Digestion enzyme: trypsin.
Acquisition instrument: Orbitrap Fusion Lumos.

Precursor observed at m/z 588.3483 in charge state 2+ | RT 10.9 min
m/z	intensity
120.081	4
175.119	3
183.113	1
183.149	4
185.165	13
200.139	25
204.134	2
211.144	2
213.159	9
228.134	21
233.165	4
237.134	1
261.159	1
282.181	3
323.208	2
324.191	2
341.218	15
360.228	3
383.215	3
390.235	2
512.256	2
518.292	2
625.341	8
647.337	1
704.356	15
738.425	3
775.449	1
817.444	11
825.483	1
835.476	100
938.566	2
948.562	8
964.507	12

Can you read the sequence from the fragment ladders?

The precursor m/z of 588.3483 at charge 2+ translates to a neutral mass of 1174.682 Da.

Reading from the C-terminal end, the y series starts at water plus a proton (19.018):
y1 175.119: +156.101 = R
y3 383.215: +208.096 = a gap that may be A + H (this step gives no order)
y4 512.256: +129.041 = E
y5 625.341: +113.085 = L/I
y6 738.425: +113.084 = L/I
y7 835.476: +97.051 = P
y8 948.562: +113.086 = L/I
Spacing between the final y ion and MH+: 227.13 = a gap that may be A + R, or L/I + N, or Q + V (this step gives no order)

From a start of one proton (1.007), the b ions read from the N-terminal end:
b2 228.134: +227.127 = a gap that may be A + R, or L/I + N, or Q + V (this step gives no order)
b3 341.218: +113.084 = L/I

Sequence with mass gaps: (227.127 Da)LPLLE(208.096 Da)R. L is written for L/I.

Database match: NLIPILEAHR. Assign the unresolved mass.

- NL: calculated 227.127, observed 227.127
- AH: calculated 208.096, observed 208.096
Whole peptide: calculated 1174.682 Da, measured 1174.682.

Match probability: 0.99
Explained peaks:
| m/z | ion |
|---|---|
| 175.119 | y1 |
| 183.149 | internal IP-CO |
| 200.139 | a2 |
| 211.144 | internal IP |
| 228.134 | b2 |
| 323.208 | b3-H2O |
| 324.191 | b3-NH3 |
| 341.218 | b3 |
| 383.215 | y3 |
| 512.256 | y4 |
| 625.341 | y5 |
| 738.425 | y6 |
| 835.476 | y7 |
| 948.562 | y8 |